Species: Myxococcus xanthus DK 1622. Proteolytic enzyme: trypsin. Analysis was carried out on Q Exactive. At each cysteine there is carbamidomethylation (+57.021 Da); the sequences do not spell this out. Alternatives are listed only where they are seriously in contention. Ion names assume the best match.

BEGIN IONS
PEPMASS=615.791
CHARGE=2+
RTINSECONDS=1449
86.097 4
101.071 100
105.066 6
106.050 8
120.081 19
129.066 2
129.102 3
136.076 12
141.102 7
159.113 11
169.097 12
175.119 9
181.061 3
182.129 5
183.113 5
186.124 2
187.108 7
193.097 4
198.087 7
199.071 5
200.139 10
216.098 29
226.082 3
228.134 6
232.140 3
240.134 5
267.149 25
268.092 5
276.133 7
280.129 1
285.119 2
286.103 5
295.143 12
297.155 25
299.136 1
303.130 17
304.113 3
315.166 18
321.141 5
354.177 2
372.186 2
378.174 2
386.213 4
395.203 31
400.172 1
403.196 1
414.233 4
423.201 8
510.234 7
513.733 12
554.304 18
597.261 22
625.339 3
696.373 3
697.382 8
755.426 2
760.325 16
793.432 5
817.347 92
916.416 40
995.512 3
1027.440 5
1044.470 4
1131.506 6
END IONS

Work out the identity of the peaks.
| m/z | ion |
|---|---|
| 101.071 | imm(Q) |
| 817.347 | y7 |
| 916.416 | y8 |
| 395.203 | y3 |
| 216.098 | int(SQ) |
| 297.155 | b3-18 |
| 597.261 | y5 |
| 315.166 | b3 |
| 760.325 | y6 |
| 136.076 | imm(Y) |
| 513.733 | y9-18^2+ |
| 169.097 | b2-18 |
| 159.113 | a2 |
| 200.139 | int(QV-28) |
| 175.119 | y1 |
| 187.108 | b2 |
| 198.087 | int(SQ-18) |
| 510.234 | y4 |
| 228.134 | int(QV) |
| 1131.506 | y10 |
| 1027.440 | y9-17 |
| 1044.470 | y9 |
| 414.233 | b4 |
| 232.140 | y2 |
| 378.174 | y3-17 |
| 372.186 | int(SQVG) |
| 299.136 | y5^2+ |
| 400.172 | y7-18^2+ |

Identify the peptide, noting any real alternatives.
* VSQVGYSDYGR (0.99)

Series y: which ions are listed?
y1, y2, y3, y4, y5, y6, y7, y8, y9 and y10.